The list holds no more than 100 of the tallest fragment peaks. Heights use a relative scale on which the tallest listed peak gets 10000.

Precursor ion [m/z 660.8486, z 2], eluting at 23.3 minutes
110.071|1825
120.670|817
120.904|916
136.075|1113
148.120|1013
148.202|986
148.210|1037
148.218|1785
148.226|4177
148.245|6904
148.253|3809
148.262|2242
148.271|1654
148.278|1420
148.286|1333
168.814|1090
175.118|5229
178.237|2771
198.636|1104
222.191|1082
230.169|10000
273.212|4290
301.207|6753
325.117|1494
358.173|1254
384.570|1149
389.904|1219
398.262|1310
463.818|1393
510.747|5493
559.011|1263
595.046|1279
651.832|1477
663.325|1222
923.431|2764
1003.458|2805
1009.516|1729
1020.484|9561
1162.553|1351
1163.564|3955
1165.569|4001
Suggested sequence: [TMT6plex]-APPYTYSHR (95%)
Modifications: a TMT 6/10/11-plex tag on the N-terminus | Theoretical neutral mass: 1319.6825 Da | Share of listed intensity explained: 51% | Bonds covered: 5 of 8 | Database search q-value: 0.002 | Protein's organism: Felis catus | Observed mass: 1319.683 Da | Residues the ladder does not order: P3-Y4, T5-S7
Matched peaks: 110.07 -> H immonium | 136.08 -> Y immonium | 175.12 -> y1 | 230.17 -> whole tag | 273.21 -> a1 | 301.21 -> b1 | 358.17 -> internal PPY | 398.26 -> b2 | 510.75 -> y8 2+ | 663.33 -> y5 | 923.43 -> y7 | 1003.46 -> y8-NH3 | 1009.52 -> b7 | 1020.48 -> y8

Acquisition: Organism(s): Felis catus. Sample conditions: material: kidney cortex. The digesting enzyme was trypsin. Spectra from Orbitrap Fusion Lumos.